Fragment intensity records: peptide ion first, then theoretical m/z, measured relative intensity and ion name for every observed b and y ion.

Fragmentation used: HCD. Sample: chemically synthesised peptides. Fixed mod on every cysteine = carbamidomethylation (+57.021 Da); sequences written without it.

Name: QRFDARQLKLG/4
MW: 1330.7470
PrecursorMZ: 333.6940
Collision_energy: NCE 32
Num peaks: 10
189.1234 848 y2
285.1670 102 b2
317.2183 500 y3
339.1859 128 b8+++
357.7347 177 y6++
387.7039 234 b6++
393.2532 354 y7++
432.2354 256 b3
508.2752 999 b8++
618.2994 190 b5

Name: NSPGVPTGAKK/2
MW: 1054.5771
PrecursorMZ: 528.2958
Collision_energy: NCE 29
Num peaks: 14
147.1128 46 y1
202.0822 194 b2
275.2078 17 y2
299.1350 16 b3
301.1870 8 y6++
356.1565 24 b4
403.2664 7 y4
427.7584 999 y9++
471.2744 79 y10++
504.3140 11 y5
601.3668 496 y6
700.4352 28 y7
757.4567 109 y8
854.5094 482 y9

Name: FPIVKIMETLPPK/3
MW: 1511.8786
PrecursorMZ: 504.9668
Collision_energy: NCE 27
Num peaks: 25
147.1128 93 y1
171.1128 57 y3++
244.1656 91 y2
245.1284 198 b2
341.2183 567 y3
358.2125 46 b3
408.2202 21 y7++
454.3024 55 y4
457.2809 20 b4
464.7622 14 y8++
528.8098 220 y9++
530.2990 31 b9++
555.3501 86 y5
578.3439 366 y10++
585.3759 48 b5
586.8410 105 b10++
634.8860 718 y11++
683.4124 999 y12++
698.4600 15 b6
815.4332 217 y7
928.5172 183 y8
1056.6122 102 y9
1059.5907 45 b9
1155.6805 41 y10
1172.6748 22 b10

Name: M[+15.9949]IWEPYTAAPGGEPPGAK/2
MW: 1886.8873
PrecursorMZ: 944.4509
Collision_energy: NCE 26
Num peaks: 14
261.1267 257 b2
447.2061 451 b3
469.2769 485 y5
576.2487 375 b4
656.8303 200 y14++
809.4152 728 y9
880.4523 245 y10
951.4894 182 y11
1052.5371 93 y12
1079.4867 75 b9
1215.6005 59 y13
1312.6532 999 y14
1441.6958 181 y15
1627.7751 64 y16